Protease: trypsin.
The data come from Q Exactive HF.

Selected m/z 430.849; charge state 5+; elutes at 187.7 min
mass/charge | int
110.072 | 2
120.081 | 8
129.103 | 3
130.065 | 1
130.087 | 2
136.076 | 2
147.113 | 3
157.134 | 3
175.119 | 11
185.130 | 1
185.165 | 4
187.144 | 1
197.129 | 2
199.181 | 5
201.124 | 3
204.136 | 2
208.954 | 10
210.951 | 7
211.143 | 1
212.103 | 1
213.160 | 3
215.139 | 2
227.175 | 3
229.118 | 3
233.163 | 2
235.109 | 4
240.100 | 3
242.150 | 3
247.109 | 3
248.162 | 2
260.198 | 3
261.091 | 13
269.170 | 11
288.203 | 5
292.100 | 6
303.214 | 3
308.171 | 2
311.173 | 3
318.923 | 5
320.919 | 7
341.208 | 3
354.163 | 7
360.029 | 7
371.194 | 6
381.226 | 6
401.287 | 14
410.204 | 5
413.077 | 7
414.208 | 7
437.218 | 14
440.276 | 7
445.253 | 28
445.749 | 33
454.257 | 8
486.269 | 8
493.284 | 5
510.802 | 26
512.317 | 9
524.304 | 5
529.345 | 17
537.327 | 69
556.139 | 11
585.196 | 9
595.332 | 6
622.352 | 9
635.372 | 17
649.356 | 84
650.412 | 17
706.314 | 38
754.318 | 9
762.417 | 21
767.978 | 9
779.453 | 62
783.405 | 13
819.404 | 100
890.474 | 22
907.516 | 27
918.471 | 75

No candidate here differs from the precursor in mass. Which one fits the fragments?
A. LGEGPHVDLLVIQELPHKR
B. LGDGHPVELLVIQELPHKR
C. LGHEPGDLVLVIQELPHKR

Candidate C, LGHEPGDLVLVIQELPHKR.

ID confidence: 0.99
Identified fragments:
immonium H: 110.072
y1+: 175.119
internal LV-CO: 185.165
internal DL-CO: 201.124
internal LP: 211.143
internal LV: 213.160
internal DL: 229.118
internal IQ: 242.150
y4++: 269.170
y2+: 303.214
b3+: 308.171
internal IQE: 371.194
y6-H2O++: 381.226
b8++: 410.204
b4+: 437.218
y3+: 440.276
y7-H2O++: 445.253
y7-NH3++: 445.749
y7++: 454.257
y8++: 510.802
y4+: 537.327
b12++: 622.352
y5+: 650.412
b7+: 706.314
y6-NH3+: 762.417
y6+: 779.453
b8+: 819.404
y7-NH3+: 890.474
y7+: 907.516
b9+: 918.471